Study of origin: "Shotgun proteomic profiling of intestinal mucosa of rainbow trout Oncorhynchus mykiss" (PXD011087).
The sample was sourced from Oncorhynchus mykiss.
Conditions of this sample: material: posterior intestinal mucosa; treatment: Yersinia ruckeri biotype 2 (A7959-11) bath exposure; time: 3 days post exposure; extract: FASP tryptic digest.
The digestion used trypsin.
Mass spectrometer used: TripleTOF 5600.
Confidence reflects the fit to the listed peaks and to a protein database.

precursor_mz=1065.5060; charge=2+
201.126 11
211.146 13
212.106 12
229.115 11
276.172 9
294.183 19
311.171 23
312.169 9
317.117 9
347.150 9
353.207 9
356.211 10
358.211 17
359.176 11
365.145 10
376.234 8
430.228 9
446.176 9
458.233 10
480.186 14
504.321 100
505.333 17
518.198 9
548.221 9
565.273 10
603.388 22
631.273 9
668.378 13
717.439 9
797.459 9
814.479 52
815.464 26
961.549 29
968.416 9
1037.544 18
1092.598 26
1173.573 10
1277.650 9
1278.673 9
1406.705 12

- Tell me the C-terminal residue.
  Lysine (K)

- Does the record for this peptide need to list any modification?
  No modification to report.

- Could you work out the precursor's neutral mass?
  Neutral mass = 2 × (m/z − 1.00728) = 2128.997 Da.

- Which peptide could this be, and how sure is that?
  LDSNYMENAMFPNVPLFK
Probability: 99%
Alternatives: none close

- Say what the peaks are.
  294.183 y2; 504.321 y4; 603.388 y5; 717.439 y6; 814.479 y7; 961.549 y8; 1092.598 y9; 1277.650 y11; 1406.705 y12; 229.115 b2; 276.172 y2-H2O; 797.459 y7-NH3; 201.126 a2; 211.146 int PL; 311.171 int PNV; 358.211 int PLF; 365.145 int SNY; 668.378 int PNVPLF

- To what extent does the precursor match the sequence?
  Calculated m/z 1065.5054 implies an error of +0.6 ppm.

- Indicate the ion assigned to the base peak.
  m/z 504.321 is y4: the last 4 residues (PLFK), charge 1+.